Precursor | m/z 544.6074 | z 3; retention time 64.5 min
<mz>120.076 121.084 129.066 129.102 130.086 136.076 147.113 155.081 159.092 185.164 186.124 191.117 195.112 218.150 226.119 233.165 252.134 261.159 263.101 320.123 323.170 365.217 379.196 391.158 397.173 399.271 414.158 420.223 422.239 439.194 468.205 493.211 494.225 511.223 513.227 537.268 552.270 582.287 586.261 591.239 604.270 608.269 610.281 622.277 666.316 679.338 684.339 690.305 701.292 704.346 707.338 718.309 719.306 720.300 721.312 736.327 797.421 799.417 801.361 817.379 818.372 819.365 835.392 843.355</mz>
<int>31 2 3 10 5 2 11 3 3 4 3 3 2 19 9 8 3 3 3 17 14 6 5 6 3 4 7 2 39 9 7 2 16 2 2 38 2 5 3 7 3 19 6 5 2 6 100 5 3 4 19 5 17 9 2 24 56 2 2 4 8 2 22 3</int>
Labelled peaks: y1+ +K (147.11), y2+ +A (218.15), y3+ +F (365.22), y4+ +G (422.24), y5+ +N[Deamidated] (537.27), y6+ +F (684.34), y7+ +L (797.42), b2+ +AG (129.07), b3+ +P (226.12), b4+ +P (323.17), b5+ +P (420.22), b7+ +SD (622.28), b8+ +N (736.33), b9+ +V (835.39), y1-H2O+ (129.10), y1-NH3+ (130.09), b7-H2O+ (604.27), b8-H2O+ (718.31), b8-NH3+ (719.31), b9-H2O+ (817.38), b9-NH3+ (818.37), int GP (155.08), int PP (195.11), int LF-CO (233.17), int GPP (252.13), int LF (261.16), int FN[Deamidated] (263.10), int FN[Deamidated]G (320.12), int PPPS (379.20), int N[Deamidated]GFA (391.16), int PPSD (397.17), int PPPSD (494.23), int PSDNV (513.23), int PPPSDN (608.27), int PPSDNV (610.28)
Interpretation: AGPPPSDNVLFN[Deamidated]GFAK
Assignment confidence: very strong
Other contenders: none
Formula: C75H110N18O23
Mass error: +0.8 ppm
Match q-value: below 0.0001
Protein: laccase (SMACR_06098, A0A8S8ZT16)
Order taken from the database: A1-G2, S6-D7

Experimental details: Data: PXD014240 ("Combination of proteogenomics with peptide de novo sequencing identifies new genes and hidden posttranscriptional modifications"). Sample source (organism): Sordaria macrospora. Conditions of this sample: strain: R19027 (wild type); genotype: wild type; genome: PRJNA391581; material: mycelium; time: 7 days; medium: BMM liquid medium; method: trypsin digestion, pH 8. Proteins were digested with trypsin.